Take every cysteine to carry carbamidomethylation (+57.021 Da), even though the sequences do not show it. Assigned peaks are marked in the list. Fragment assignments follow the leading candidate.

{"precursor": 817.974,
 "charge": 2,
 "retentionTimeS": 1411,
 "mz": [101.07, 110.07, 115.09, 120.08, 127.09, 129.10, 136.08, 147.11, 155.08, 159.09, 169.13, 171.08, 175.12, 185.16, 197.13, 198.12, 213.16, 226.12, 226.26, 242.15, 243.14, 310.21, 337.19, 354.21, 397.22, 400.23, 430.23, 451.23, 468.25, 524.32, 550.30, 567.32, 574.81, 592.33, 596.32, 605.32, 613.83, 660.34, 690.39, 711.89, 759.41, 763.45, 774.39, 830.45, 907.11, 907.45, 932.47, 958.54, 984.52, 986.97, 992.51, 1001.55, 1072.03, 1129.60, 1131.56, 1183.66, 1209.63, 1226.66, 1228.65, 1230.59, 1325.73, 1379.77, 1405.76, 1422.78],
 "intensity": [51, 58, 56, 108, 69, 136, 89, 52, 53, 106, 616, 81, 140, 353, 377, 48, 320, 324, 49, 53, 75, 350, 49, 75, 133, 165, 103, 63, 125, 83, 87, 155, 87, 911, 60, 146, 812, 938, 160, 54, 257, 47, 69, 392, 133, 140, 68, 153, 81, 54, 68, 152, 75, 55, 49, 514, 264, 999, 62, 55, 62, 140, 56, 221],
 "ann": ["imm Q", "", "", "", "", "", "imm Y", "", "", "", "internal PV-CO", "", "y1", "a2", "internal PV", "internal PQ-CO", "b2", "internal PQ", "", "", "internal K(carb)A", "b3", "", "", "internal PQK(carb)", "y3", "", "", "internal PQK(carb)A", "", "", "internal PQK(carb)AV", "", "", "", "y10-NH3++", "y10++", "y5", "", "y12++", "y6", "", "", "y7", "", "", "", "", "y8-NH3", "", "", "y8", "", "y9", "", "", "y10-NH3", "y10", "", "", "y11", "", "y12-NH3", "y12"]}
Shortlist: {"VLPVPQK(carb)AVPYPQR": "fairly confident"}
PTMs: carbamylation on K7
Elemental formula: C76H123N21O19
Calculated mass: 1633.9304 Da
Bonds covered: 10 of 13
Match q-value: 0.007
Species: Bos taurus
Observed mass: 1633.933 Da
Stretches of unproven order: V1-L2, P10-Y11, P12-Q13

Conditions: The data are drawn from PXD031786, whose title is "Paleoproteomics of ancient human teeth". Sample organism: Homo sapiens. Experimental condition: material: ancient tooth. Digested with trypsin. Data acquired on Orbitrap Exploris 480.